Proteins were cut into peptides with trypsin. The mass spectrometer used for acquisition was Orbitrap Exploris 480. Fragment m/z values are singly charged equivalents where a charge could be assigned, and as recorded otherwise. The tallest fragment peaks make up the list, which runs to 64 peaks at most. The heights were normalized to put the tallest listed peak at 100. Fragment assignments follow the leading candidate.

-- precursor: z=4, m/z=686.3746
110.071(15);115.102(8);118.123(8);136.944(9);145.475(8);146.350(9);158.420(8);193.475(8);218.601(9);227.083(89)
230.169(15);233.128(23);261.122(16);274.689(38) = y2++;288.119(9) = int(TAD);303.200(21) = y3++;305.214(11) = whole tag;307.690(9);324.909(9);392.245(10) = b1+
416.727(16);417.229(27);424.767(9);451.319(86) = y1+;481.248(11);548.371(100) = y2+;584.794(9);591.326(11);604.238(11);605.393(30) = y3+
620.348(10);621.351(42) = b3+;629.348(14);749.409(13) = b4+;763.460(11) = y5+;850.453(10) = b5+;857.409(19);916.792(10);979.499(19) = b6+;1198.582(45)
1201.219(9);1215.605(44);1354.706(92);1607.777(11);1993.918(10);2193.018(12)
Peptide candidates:
- (+304.21)-STQQTEINLPYITADASGPK(+304.21), good, 90%
PTMs: a TMTpro tag on the N-terminus and a TMTpro tag on K20
Precursor mass error: -1.4 ppm
Share of listed intensity explained: 40%
Bond coverage: 9 of 19